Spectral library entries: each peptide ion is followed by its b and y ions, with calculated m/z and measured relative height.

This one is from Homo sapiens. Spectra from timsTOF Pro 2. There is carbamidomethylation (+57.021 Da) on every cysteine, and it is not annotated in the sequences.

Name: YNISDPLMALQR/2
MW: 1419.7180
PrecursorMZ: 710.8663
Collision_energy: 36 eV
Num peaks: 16
278.114 999 b2
391.198 484 b3
416.262 433 y3
478.230 396 b4
487.299 387 y4
593.257 512 b5
618.339 341 y5
690.309 529 b6
731.423 279 y6
803.393 339 b7
828.476 976 y7
943.503 435 y8
1030.535 541 y9
1118.555 182 b10
1143.619 211 y10
1257.662 381 y11

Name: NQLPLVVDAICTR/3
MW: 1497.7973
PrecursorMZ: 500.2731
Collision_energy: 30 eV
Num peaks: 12
243.109 542 b2
356.193 999 b3
436.197 184 y3
453.246 282 b4
549.281 273 y4
566.330 661 b5
572.313 504 y10^2
620.318 519 y5
665.398 344 b6
735.345 548 y6
834.414 373 y7
933.482 341 y8

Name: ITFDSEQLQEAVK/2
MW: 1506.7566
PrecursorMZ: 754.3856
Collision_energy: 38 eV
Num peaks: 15
215.139 580 b2
246.181 799 y2
446.261 999 y4
477.234 554 b4
564.266 506 b5
574.320 646 y5
687.404 510 y6
815.462 523 y7
821.368 327 b7
934.452 628 b8
944.505 576 y8
1031.537 584 y9
1062.510 345 b9
1146.564 323 y10
1293.632 423 y11

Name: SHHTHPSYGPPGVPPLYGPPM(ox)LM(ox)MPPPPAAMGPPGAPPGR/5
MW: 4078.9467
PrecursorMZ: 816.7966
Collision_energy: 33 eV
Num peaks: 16
326.182 438 y7^2
329.193 527 y3
374.709 475 y8^2
426.246 925 y4
554.305 453 y6
600.264 297 b5
636.830 672 y14^2
651.357 460 y7
677.818 999 b13^2
726.344 475 b14^2
733.882 438 y16^2
748.410 802 y8
805.432 587 y9
831.413 501 b16^2
1101.486 197 b10
1354.629 197 b13

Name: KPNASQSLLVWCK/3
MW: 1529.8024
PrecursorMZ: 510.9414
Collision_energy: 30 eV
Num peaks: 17
307.143 709 y2
409.733 181 y6^2
411.235 619 b4
493.223 923 y3
498.267 733 b5
517.279 890 y8^2
592.291 918 y4
626.326 771 b6
653.335 595 y11^2
701.861 157 y12^2
705.375 999 y5
713.358 866 b7
818.459 105 y6
826.442 547 b8
905.491 290 y7
939.526 814 b9
1038.594 495 b10

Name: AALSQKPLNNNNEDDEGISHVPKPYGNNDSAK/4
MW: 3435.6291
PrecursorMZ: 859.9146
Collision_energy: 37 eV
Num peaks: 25
256.166 626 b3
305.182 494 y3
343.198 741 b4
471.256 355 b5
519.291 999 b10^2
576.312 519 b11^2
599.351 404 b6
633.333 554 b12^2
696.404 386 b7
697.855 470 b13^2
705.316 407 y7
757.373 480 y14^2
809.488 244 b8
906.947 327 y17^2
923.531 452 b9
964.461 526 y18^2
965.432 526 y9
1021.974 821 y19^2
1037.574 223 b10
1074.501 411 b20^2
1086.496 707 y20^2
1093.527 720 y10
1151.617 306 b11
1190.580 94 y11
1200.539 111 y22^2

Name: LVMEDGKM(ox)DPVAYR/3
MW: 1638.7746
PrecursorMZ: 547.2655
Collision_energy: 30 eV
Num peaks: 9
409.219 443 y3
498.253 602 y8^2
508.288 361 y4
584.277 467 y10^2
605.341 237 y5
648.798 999 y11^2
714.318 898 y12^2
867.403 498 y7
1052.519 369 y9

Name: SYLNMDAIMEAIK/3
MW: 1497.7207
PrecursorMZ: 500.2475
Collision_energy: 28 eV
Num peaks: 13
260.197 420 y2
331.234 403 y3
364.187 379 b3
460.277 393 y4
478.230 444 b4
568.278 284 y10^2
591.317 999 y5
704.401 450 y6
724.297 345 b6
775.438 596 y7
795.334 450 b7
890.465 305 y8
1021.506 311 y9

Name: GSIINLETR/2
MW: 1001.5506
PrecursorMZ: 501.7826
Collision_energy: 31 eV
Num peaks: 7
258.145 920 b3
405.209 645 y3
485.272 999 b5
518.293 556 y4
632.336 615 y5
745.420 492 y6
828.446 596 b8

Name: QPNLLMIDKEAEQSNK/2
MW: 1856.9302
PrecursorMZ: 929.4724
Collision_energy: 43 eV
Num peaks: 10
453.246 999 b4
476.246 853 y4
566.330 945 b5
605.289 715 y5
676.326 868 y6
925.481 730 b8
1048.491 899 y9
1161.575 784 y10
1292.615 960 y11
1382.698 446 b12

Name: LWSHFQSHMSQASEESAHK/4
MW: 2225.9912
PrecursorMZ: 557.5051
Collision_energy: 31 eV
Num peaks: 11
442.241 282 y4
571.283 685 y5
621.280 690 b10^2
685.309 596 b11^2
700.326 492 y6
720.828 434 b12^2
764.344 999 b13^2
787.358 377 y7
858.395 633 y8
886.421 377 b7
920.905 664 y16^2

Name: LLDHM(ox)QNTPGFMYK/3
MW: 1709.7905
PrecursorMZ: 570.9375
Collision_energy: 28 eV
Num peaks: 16
310.176 574 y2
342.202 381 b3
371.683 337 y6^2
422.207 324 y7^2
485.227 469 b8^2
562.264 373 b10^2
588.285 211 y4
626.297 260 b5
645.307 319 y5
742.359 999 y6
742.818 919 y12^2
754.355 355 b6
799.361 255 y13^2
868.398 167 b7
957.450 281 y8
969.446 317 b8

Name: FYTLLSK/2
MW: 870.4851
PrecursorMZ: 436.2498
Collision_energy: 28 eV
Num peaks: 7
234.145 269 y2
311.139 318 b2
347.229 228 y3
460.313 267 y4
561.361 907 y5
724.424 999 y6
725.387 124 b6

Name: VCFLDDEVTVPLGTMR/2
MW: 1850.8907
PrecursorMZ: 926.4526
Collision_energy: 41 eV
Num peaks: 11
407.175 314 b3
464.229 471 y4
520.259 334 b4
674.365 975 y6
773.434 218 y7
874.482 999 y8
879.355 399 b7
973.550 455 y9
1102.593 250 y10
1217.620 318 y11
1332.646 169 y12